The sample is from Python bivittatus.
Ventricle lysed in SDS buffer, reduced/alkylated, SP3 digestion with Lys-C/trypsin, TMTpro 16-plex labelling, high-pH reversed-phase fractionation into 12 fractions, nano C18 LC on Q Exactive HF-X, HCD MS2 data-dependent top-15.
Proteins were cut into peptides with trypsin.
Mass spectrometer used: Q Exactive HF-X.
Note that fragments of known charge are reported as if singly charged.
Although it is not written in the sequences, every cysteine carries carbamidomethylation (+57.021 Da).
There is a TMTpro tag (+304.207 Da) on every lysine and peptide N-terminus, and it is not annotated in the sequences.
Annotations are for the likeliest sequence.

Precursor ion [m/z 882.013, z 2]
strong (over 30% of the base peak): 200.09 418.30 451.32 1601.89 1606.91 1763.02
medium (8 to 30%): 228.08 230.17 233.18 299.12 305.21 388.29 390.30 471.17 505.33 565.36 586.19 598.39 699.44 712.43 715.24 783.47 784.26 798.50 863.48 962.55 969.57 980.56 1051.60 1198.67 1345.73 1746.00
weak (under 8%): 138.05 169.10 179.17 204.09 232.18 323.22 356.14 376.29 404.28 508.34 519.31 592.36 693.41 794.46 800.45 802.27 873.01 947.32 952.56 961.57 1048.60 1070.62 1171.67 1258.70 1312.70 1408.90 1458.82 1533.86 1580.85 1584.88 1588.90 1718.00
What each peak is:
mz,ion
451.32,y1
565.36,y2
712.43,y3
783.47,y4
969.57,y6
1070.62,y7
1171.67,y8
1258.70,y9
1345.73,y10
418.30,b1
505.33,b2
592.36,b3
693.41,b4
794.46,b5
980.56,b7
1051.60,b8
1198.67,b9
1312.70,b10
863.48,b6-18
962.55,b7-18
390.30,a1
952.56,a7
873.01,p-18^2
1763.02,p
305.21,whole tag
Best candidate: ISSTTSVAFNK
Probability correct: 0.99
Alternative assignments: n/a
Formula: C66[13C]14H133N15[15N]4O24; Matched intensity: 50%; Cleavages seen: 9 of 10; Species: Python bivittatus; Precursor neutral mass: 1762.011 Da; Stretches of unproven order: S6-V7